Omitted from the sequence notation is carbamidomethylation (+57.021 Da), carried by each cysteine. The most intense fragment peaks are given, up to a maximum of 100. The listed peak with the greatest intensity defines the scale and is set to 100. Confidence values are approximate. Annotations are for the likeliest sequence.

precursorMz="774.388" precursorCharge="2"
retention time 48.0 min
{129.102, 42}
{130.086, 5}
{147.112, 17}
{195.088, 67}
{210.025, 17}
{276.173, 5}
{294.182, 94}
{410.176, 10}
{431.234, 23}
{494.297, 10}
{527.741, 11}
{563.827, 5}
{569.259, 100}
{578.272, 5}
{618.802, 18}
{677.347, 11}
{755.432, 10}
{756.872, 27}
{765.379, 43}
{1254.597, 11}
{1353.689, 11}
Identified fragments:
y1-H2O	129.102
y1-NH3	130.086
y1	147.112
b2	195.088
y2-H2O	276.173
y2	294.182
b4	410.176
y4	494.297
b9++	527.741
b10-H2O++	569.259
b10++	578.272
b11-H2O++	618.802
y11++	677.347
prec-H2O++	765.379
b11	1254.597
y11	1353.689
Best candidate: GHNTHHQIETVFK
Estimated probability: 0.99
Runners-up: none in contention
Chemical formula: C68H102N22O20 | Source protein: Imidazoleglycerol-phosphate dehydratase (hisB, Q88R45) | Organism: Pseudomonas putida | Measured neutral mass: 1546.761 Da

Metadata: Organism: Pseudomonas putida KT2440. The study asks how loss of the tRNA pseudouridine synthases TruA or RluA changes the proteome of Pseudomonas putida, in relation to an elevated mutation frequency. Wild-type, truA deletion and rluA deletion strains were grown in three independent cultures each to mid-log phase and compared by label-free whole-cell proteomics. Sample details: strain: PaW85 (KT2440 isogenic); material: whole cells; genotype: truA deletion; medium: M9 glucose + casamino acids; time: mid-log phase. The digesting enzyme was trypsin. Instrument | LTQ Orbitrap XL.